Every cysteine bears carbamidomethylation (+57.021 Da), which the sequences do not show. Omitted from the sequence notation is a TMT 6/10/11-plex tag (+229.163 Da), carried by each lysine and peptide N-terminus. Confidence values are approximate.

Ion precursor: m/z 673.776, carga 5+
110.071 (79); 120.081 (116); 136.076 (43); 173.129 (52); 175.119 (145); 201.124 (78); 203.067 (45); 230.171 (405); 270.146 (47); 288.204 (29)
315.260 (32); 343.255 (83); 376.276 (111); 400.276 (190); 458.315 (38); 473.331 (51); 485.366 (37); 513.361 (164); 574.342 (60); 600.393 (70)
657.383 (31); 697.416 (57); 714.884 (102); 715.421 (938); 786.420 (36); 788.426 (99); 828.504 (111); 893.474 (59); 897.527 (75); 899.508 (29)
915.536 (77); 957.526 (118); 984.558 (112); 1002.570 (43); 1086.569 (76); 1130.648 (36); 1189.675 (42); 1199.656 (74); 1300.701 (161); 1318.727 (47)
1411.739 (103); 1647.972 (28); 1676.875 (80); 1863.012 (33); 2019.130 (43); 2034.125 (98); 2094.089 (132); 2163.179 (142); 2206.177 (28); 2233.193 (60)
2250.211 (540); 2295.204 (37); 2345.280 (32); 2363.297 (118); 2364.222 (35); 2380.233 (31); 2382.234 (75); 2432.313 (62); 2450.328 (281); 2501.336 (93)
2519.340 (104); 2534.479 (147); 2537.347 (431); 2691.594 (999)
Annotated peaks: 110.07 -> imm H; 120.08 -> imm F; 173.13 -> internal IS-CO; 175.12 -> y(1); 201.12 -> internal IS; 203.07 -> internal SD; 230.17 -> whole tag; 315.26 -> a(1); 343.26 -> b(1); 400.28 -> b(2); 485.37 -> a(3); 513.36 -> b(3); 574.34 -> internal SEK; 600.39 -> b(4); 697.42 -> b(5)-H2O; 714.88 -> y(9)²⁺; 715.42 -> b(5); 788.43 -> y(10)²⁺; 828.50 -> b(6); 897.53 -> b(7)-H2O; 915.54 -> b(7); 957.53 -> y(5); 984.56 -> b(8)-H2O; 1002.57 -> b(8); 1086.57 -> y(6); 1199.66 -> y(7); 1300.70 -> y(8); 1411.74 -> y(9)-NH3; 1676.88 -> y(11); 2034.13 -> y(12); 2163.18 -> y(13); 2233.19 -> y(14)-NH3; 2250.21 -> y(14); 2345.28 -> y(15)-H2O; 2363.30 -> y(15); 2432.31 -> y(16)-H2O; 2450.33 -> y(16); 2519.34 -> y(17)-H2O; 2537.35 -> y(17)
Peptide candidates:
#1 IGISDISSLSEKTFQTLECQHKR 99%
Monoisotopic mass: 3363.8429 Da | Matched intensity: 71% | Bond coverage: 19 of 22 | Order not fixed by the main ion series: C19-K22

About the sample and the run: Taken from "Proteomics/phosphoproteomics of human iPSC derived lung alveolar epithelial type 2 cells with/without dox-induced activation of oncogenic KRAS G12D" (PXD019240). The sample was sourced from Homo sapiens. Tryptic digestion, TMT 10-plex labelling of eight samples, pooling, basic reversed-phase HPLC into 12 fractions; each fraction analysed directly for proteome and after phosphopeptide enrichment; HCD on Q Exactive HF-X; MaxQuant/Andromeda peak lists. Conditions of this sample: strain: iPSC line with NKX2-1 GFP and SFTPC tdTomato reporters; material: iPSC-derived alveolar epithelial type 2 cells; genotype: doxycycline-inducible KRAS G12D in AAVS1; extract: whole proteome; tmt mix: doxycycline vs vehicle. Digestion was done with trypsin. Instrument: Q Exactive HF-X. Multiply charged fragments may be listed at their singly charged m/z, since the data were charge-deconvoluted.